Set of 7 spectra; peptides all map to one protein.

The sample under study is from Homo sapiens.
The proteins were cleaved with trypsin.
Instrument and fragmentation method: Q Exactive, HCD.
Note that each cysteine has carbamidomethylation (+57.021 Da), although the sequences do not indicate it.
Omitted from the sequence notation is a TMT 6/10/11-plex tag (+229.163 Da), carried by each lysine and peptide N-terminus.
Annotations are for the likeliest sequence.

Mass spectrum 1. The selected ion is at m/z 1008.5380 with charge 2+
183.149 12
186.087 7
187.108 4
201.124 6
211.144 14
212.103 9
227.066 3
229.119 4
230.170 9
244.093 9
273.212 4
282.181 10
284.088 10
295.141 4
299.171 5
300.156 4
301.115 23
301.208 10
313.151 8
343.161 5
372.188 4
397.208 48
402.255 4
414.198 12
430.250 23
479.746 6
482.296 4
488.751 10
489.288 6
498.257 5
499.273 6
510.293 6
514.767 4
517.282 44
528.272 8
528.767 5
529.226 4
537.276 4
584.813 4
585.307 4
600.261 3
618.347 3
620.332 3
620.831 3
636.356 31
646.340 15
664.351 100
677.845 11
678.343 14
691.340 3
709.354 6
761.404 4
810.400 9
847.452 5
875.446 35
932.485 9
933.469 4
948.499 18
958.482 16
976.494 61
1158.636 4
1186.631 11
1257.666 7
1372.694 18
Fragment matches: 301.208 -> b1, 430.250 -> b2, 517.282 -> b3, 664.351 -> b4, 761.404 -> b5, 875.446 -> b6, 976.494 -> b7, 1186.631 -> b9, 1257.666 -> b10, 1372.694 -> b11, 499.273 -> b3-H2O, 646.340 -> b4-H2O, 958.482 -> b7-H2O, 273.212 -> a1, 402.255 -> a2, 489.288 -> a3, 636.356 -> a4, 847.452 -> a6, 948.499 -> a7, 1158.636 -> a9, 183.149 -> PL-CO internal, 186.087 -> GQ internal, 201.124 -> DL-CO internal, 211.144 -> PL internal, 212.103 -> PN internal, 229.119 -> DL internal, 244.093 -> QD internal, 282.181 -> PLA internal, 295.141 -> PNT-H2O internal, 299.171 -> LGQ internal, 300.156 -> LAD internal, 301.115 -> GQD internal, 313.151 -> PNT internal, 343.161 -> QDV internal, 397.208 -> PLAD internal, 414.198 -> DLGQ internal, 510.293 -> PLADL internal, 230.170 -> tag ion
Candidates:
1. AESFPNTPLADLGQDVI (strong, 90%)

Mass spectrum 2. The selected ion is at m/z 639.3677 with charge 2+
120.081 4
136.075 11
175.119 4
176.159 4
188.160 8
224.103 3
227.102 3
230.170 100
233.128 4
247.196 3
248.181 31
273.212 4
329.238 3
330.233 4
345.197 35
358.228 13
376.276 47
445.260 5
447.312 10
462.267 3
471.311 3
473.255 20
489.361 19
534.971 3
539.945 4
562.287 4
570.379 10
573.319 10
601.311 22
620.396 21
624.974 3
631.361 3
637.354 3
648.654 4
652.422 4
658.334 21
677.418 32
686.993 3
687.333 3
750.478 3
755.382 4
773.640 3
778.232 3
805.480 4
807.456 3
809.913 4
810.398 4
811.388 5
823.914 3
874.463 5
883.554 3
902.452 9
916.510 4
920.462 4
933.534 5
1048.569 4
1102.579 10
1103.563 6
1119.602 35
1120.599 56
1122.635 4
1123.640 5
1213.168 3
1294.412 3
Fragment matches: 376.276 -> y1, 620.396 -> y3, 677.418 -> y4, 805.480 -> y5, 933.534 -> y6, 345.197 -> b1, 473.255 -> b2, 601.311 -> b3, 658.334 -> b4, 755.382 -> b5, 902.452 -> b6, 916.510 -> y6-NH3, 445.260 -> a2, 573.319 -> a3, 874.463 -> a6, 120.081 -> imm F, 230.170 -> tag ion
Candidates:
1. DQQGPFK (very strong, 99%)

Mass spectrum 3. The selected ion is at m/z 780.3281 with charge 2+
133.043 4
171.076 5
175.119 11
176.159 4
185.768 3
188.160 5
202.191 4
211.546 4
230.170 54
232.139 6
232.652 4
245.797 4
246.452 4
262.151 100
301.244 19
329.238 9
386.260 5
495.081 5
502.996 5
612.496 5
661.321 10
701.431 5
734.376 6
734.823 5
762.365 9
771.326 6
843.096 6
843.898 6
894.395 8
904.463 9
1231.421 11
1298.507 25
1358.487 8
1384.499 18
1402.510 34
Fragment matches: 175.119 -> y1, 262.151 -> y2, 1231.421 -> y10, 329.238 -> b1, 386.260 -> b2, 661.321 -> b4, 762.365 -> b5, 1298.507 -> b9, 301.244 -> a1, 771.326 -> prec-H2O^2, 133.043 -> imm C(cam), 230.170 -> tag ion
Candidates:
1. VGCN(deam)TCTCDSR (very strong, 99%)

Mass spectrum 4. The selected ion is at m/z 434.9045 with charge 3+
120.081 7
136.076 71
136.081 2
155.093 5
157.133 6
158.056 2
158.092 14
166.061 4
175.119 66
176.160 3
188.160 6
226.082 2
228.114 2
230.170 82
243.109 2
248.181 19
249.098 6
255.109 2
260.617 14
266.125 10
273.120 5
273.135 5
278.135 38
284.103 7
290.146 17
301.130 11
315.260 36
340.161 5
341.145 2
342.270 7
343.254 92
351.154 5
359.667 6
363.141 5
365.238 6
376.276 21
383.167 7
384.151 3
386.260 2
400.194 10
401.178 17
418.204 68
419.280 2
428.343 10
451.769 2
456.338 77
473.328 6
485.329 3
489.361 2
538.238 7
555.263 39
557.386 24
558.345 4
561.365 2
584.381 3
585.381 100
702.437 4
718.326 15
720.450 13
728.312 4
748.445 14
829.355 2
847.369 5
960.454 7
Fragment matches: 175.119 -> y1, 290.146 -> y2, 418.204 -> y3, 555.263 -> y4, 278.135 -> y4^2, 718.326 -> y5, 359.667 -> y5^2, 847.369 -> y6, 960.454 -> y7, 343.254 -> b1, 456.338 -> b2, 585.381 -> b3, 748.445 -> b4, 158.092 -> y1-NH3, 273.120 -> y2-NH3, 400.194 -> y3-H2O, 401.178 -> y3-NH3, 538.238 -> y4-NH3, 351.154 -> y5-NH3^2, 829.355 -> y6-H2O, 315.260 -> a1, 428.343 -> a2, 557.386 -> a3, 720.450 -> a4, 266.125 -> HQ internal, 273.135 -> YH-CO internal, 301.130 -> YH internal, 136.076 -> imm Y, 230.170 -> tag ion
Candidates:
1. ILEYHQDR (very strong, 99%)

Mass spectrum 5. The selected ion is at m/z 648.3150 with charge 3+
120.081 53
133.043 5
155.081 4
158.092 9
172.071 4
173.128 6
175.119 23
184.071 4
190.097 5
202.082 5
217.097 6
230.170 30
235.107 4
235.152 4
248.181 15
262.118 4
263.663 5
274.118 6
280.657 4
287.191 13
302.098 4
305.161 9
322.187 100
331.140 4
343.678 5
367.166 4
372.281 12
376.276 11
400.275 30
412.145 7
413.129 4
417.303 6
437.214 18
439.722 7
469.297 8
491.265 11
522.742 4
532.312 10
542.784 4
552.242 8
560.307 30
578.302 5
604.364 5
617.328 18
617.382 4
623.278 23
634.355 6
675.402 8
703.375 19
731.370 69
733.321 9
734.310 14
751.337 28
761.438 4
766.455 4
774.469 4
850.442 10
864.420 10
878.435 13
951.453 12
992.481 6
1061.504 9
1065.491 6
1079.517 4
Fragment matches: 175.119 -> y1, 322.187 -> y2, 437.214 -> y3, 552.242 -> y4, 623.278 -> y5, 751.337 -> y6, 864.420 -> y7, 951.453 -> y8, 1065.491 -> y9, 287.191 -> b1, 400.275 -> b2, 560.307 -> b3, 617.328 -> b4, 731.370 -> b5, 878.435 -> b6, 992.481 -> b7, 1079.517 -> b8, 158.092 -> y1-NH3, 305.161 -> y2-NH3, 733.321 -> y6-H2O, 734.310 -> y6-NH3, 367.166 -> y6-H2O^2, 1061.504 -> b8-H2O, 372.281 -> a2, 532.312 -> a3, 703.375 -> a5, 850.442 -> a6, 172.071 -> GN internal, 184.071 -> NS-H2O internal, 202.082 -> NS internal, 262.118 -> NF internal, 302.098 -> ADD internal, 120.081 -> imm F, 133.043 -> imm C(cam), 230.170 -> tag ion
Candidates:
1. GLCGNFNSIQADDFR (very strong, 99%)

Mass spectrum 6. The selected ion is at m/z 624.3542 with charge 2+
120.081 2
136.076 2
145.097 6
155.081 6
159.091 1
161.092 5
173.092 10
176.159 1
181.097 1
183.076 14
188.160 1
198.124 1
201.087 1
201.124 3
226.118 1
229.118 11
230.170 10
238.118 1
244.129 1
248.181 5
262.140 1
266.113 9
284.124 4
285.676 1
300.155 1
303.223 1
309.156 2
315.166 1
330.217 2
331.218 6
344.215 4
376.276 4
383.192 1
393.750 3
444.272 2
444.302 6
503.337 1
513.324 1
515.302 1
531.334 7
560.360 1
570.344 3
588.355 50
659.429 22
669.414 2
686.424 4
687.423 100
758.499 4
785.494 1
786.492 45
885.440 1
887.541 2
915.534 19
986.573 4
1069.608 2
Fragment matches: 161.092 -> y2, 262.140 -> y3, 331.218 -> b1, 444.302 -> b2, 531.334 -> b3, 588.355 -> b4, 687.423 -> b5, 786.492 -> b6, 915.534 -> b7, 986.573 -> b8, 244.129 -> y3-H2O, 315.166 -> y4-H2O, 513.324 -> b3-H2O, 570.344 -> b4-H2O, 669.414 -> b5-H2O, 1069.608 -> b9-H2O, 303.223 -> a1, 503.337 -> a3, 560.360 -> a4, 659.429 -> a5, 758.499 -> a6, 887.541 -> a7, 145.097 -> AT-CO internal, 155.081 -> AT-H2O internal, 173.092 -> AT internal, 183.076 -> EA-H2O internal, 201.087 -> EA internal, 201.124 -> LS internal, 229.118 -> VE internal, 300.155 -> VEA internal, 230.170 -> tag ion
Candidates:
1. TLSGVVEATAA (very strong, 99%)

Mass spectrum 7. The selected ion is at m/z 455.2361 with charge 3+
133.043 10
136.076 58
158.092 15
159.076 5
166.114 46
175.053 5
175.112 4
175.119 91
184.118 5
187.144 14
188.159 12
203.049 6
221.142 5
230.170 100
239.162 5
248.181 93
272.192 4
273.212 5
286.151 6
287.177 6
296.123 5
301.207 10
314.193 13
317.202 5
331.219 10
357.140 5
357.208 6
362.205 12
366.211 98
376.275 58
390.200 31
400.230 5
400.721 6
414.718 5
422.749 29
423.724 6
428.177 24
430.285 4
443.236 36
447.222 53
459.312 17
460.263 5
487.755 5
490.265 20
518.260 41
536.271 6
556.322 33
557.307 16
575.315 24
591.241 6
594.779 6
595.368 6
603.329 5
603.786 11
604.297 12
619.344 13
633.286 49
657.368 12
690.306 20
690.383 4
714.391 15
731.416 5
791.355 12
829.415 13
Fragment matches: 175.119 -> y1, 331.219 -> y2, 166.114 -> y2^2, 460.263 -> y3, 287.177 -> y4^2, 731.416 -> y6, 366.211 -> y6^2, 423.724 -> y7^2, 487.755 -> y9^2, 390.200 -> b1, 447.222 -> b2, 518.260 -> b3, 633.286 -> b4, 690.306 -> b5, 791.355 -> b6, 158.092 -> y1-NH3, 314.193 -> y2-NH3, 443.236 -> y3-NH3, 556.322 -> y4-NH3, 657.368 -> y5-NH3, 714.391 -> y6-NH3, 357.208 -> y6-H2O^2, 829.415 -> y7-NH3, 414.718 -> y7-H2O^2, 362.205 -> a1, 490.265 -> a3, 159.076 -> GT internal, 286.151 -> ER internal, 133.043 -> imm C(cam), 230.170 -> tag ion
Candidates:
1. CGAN(deam)GTIERR (very strong, 99%)

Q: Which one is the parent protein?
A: Mucin-5AC (MUC5AC, P98088).